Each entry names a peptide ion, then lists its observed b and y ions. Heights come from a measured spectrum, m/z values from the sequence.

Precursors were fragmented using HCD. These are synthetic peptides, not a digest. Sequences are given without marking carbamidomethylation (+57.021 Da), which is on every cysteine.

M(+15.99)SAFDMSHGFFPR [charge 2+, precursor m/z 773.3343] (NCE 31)
175.119 (625) <y1>
235.075 (999) <b2>
272.172 (695) <y2>
306.112 (738) <b3>
419.240 (505) <y3>
620.782 (244) <y10 2+>
623.330 (940) <y5>
656.301 (622) <y11 2+>
760.389 (812) <y6>
847.421 (950) <y7>
978.461 (872) <y8>
1093.488 (878) <y9>
1240.557 (559) <y10>

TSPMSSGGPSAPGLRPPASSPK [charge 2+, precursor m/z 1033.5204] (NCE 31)
147.113 (39) <y1>
189.087 (31) <b2>
244.166 (192) <y2>
286.140 (32) <b3>
331.198 (53) <y3>
418.230 (39) <y4>
586.320 (39) <y6>
681.380 (136) <y14 2+>
683.372 (237) <y7>
705.287 (35) <b8>
709.891 (60) <y15 2+>
738.402 (55) <y16 2+>
781.918 (72) <y17 2+>
825.434 (202) <y18 2+>
839.473 (75) <y8>
939.481 (999) <y20 2+>
960.409 (100) <b11>
982.997 (102) <y21 2+>
1009.579 (45) <y10>
1106.632 (852) <y11>
1177.669 (97) <y12>
1264.701 (46) <y13>
1361.754 (282) <y14>
1383.669 (129) <b15>
1418.775 (185) <y15>
1475.797 (183) <y16>
1562.828 (165) <y17>
1649.861 (152) <y18>
1735.843 (40) <b19>
1822.875 (65) <b20>

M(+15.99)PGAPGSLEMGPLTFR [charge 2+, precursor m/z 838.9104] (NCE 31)
175.119 (169) <y1>
245.095 (405) <b2>
302.117 (177) <b3>
322.187 (72) <y2>
373.154 (294) <b4>
633.372 (69) <y5>
652.837 (228) <y12 2+>
690.393 (153) <y6>
821.434 (186) <y7>
950.476 (160) <y8>
1063.560 (98) <y9>
1150.593 (90) <y10>
1207.614 (136) <y11>
1304.667 (999) <y12>
1375.704 (71) <y13>
1432.725 (92) <y14>

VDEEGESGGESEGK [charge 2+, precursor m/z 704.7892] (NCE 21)
147.113 (65) <y1>
204.134 (294) <y2>
215.103 (402) <b2>
333.177 (104) <y3>
344.145 (386) <b3>
420.209 (264) <y4>
473.188 (482) <b4>
530.209 (131) <b5>
549.251 (52) <y5>
597.741 (693) <y12 2+>
606.273 (183) <y6>
655.255 (188) <y13 2+>
659.252 (451) <b6>
663.294 (455) <y7>
746.284 (155) <b7>
750.326 (931) <y8>
803.305 (54) <b8>
879.369 (260) <y9>
936.391 (999) <y10>
989.369 (127) <b10>
1065.433 (500) <y11>
1194.476 (168) <y12>
1205.444 (122) <b12>
1309.503 (131) <y13>